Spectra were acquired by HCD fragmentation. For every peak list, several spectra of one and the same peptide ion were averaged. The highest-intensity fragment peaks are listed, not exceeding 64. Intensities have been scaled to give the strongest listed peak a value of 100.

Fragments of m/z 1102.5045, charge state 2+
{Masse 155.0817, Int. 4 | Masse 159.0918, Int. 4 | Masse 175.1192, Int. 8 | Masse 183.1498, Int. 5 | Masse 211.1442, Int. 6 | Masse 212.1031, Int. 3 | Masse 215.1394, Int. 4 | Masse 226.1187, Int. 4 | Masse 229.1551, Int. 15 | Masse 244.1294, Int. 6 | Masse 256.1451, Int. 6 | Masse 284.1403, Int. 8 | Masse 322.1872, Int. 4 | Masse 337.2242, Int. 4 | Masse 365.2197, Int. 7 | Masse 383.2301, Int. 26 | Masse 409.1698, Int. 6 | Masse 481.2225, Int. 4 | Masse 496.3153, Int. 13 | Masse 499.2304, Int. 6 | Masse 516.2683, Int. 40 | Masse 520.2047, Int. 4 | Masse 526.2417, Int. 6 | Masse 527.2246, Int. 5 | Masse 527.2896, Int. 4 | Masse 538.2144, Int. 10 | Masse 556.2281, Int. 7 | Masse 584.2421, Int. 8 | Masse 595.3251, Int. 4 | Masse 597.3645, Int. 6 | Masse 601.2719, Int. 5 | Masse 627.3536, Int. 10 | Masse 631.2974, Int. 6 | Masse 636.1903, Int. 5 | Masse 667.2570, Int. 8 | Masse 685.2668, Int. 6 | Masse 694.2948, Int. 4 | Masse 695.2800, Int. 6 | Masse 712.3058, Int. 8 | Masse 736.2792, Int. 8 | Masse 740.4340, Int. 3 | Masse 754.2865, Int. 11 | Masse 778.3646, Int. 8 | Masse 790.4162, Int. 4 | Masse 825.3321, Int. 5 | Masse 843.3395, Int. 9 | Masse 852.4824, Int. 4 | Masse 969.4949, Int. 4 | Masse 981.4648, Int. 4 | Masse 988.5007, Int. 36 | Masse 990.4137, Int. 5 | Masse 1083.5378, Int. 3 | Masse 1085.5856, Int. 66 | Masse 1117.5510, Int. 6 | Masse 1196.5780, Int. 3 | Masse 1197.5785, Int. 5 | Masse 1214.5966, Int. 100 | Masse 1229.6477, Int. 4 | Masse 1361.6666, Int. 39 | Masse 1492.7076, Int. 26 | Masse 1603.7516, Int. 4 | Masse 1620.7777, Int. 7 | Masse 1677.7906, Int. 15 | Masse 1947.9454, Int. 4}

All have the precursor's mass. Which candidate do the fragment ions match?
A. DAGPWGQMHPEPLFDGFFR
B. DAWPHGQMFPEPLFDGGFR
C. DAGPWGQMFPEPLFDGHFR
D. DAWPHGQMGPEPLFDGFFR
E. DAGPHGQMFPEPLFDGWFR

Best fit: C
b and y ions matched to peaks: 10 for A, 3 for B, 17 for C, 2 for D and 3 for E.

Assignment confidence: confident
Fragment ions:
- y1, 175.1192
- y2, 322.1872
- y4, 516.2683
- y5, 631.2974
- y6, 778.3646
- y8, 988.5007
- y9, 1117.5510
- y10, 1214.5966
- y11, 1361.6666
- y12, 1492.7076
- y13, 1620.7777
- y14, 1677.7906
- b5, 527.2246
- b6, 584.2421
- b7, 712.3058
- b8, 843.3395
- b9, 990.4137
- y10-H2O, 1196.5780
- y10-NH3, 1197.5785
- y13-NH3, 1603.7516
- b7-H2O, 694.2948
- b7-NH3, 695.2800
- b8-H2O, 825.3321
- a5, 499.2304
- internal-GP, 155.0817
- internal-PL-CO, 183.1498
- internal-PL, 211.1442
- internal-AGP, 226.1187
- internal-PW-CO, 256.1451
- internal-PW, 284.1403
- imm. W, 159.0918